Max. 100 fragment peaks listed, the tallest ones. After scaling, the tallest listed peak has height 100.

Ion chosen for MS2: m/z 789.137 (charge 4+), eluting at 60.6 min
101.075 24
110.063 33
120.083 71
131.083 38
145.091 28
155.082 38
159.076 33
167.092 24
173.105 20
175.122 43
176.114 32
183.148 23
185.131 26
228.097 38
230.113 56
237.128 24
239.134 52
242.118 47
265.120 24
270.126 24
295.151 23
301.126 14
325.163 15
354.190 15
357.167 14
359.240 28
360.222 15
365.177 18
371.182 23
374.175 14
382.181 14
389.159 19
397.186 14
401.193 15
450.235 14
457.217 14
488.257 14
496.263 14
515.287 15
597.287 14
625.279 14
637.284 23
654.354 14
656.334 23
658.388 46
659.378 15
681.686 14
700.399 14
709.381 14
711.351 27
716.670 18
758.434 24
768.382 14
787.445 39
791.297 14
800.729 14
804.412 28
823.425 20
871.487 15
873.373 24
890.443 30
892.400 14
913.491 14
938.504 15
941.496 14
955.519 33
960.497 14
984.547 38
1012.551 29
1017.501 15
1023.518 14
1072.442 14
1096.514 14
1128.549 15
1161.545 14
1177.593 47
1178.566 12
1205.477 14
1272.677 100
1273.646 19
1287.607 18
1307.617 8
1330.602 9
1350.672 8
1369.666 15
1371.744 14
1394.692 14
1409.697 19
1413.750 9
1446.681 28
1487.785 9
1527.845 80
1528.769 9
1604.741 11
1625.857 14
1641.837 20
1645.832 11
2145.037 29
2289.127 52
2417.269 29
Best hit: ATSASAFTQGSTTYHDVRPGYPAEAVELAR
Est. probability: 90%
Not ruled out: none
PTMs: none; Theoretical neutral mass: 3152.5163 Da; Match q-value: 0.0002; From protein: SAM-dependent methyltransferases (Cgl1431, Q8NQK3); Precursor neutral mass: 3152.519 Da
Interpreted peaks:
m/z 1272.677: y12
m/z 1527.845: y14
m/z 120.083: Imm-F
m/z 230.113: int(ASA)
m/z 2289.127: y21
m/z 242.118: b3-H2O
m/z 658.388: y6
m/z 175.122: y1
m/z 787.445: y7
m/z 155.082: b2-H2O
m/z 955.519: y9
m/z 890.443: y16++
m/z 2145.037: y19
m/z 359.240: y3
m/z 938.504: y9-NH3
m/z 1625.857: y15-NH3
m/z 597.287: int(PAEAVE)

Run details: Sample species: Corynebacterium glutamicum ATCC 13032. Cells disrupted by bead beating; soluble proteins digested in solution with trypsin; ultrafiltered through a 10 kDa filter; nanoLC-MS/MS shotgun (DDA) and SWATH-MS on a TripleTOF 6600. Recorded for this sample: strain: ATCC 13032; genotype: wild type; material: cells; medium: glucose minimal medium; time: late exponential phase; treatment: regular iron; dose: 36 µM iron. The protein sample was treated with trypsin for digestion. The experiment used TripleTOF 6600 as its mass spectrometer.